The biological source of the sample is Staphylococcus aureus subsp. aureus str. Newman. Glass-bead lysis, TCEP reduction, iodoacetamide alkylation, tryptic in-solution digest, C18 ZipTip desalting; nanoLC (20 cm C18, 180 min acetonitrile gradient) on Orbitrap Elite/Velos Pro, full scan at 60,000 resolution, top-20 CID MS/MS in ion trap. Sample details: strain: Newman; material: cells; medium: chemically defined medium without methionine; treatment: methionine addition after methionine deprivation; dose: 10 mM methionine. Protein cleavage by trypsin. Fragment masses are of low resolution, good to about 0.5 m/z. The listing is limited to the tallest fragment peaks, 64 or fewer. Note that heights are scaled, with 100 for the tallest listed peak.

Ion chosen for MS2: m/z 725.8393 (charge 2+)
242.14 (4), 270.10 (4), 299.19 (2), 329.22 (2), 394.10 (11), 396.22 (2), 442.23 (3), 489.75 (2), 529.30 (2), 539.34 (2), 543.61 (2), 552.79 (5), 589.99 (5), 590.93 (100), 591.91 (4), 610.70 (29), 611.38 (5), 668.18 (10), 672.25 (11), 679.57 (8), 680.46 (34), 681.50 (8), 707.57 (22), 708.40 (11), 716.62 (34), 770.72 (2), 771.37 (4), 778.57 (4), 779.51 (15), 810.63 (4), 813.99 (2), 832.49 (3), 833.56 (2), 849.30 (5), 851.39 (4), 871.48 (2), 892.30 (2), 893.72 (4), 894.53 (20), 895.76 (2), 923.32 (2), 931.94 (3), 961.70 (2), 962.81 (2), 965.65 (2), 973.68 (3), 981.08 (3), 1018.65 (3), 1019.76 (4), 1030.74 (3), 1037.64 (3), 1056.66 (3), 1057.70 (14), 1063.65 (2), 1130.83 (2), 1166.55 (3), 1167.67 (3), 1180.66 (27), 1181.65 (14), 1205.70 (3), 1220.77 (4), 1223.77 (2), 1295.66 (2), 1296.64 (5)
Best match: DDYYDVPK(+8.01)YEK(+8.01) - 99%
Calculated monoisotopic mass: 1449.6635 Da | Precursor error: +0.4 ppm | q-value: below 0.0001 | From protein: Uncharacterized protein (NWMN_0969, A0A0H3KFQ4) | Neutral mass: 1449.664 Da | Order not shown by the fragments: P7-E10
Labelled peaks:
b3: 394.10
b4-H2O: 539.34
y9 2+: 610.70
y10 2+: 668.18
b5: 672.25
y5: 680.46
y5 isotope: 681.50
parent-H2O 2+: 716.62
b6: 771.37
y6: 779.51
b7-NH3: 851.39
y7: 894.53
y8: 1057.70
y9: 1220.77
b10: 1296.64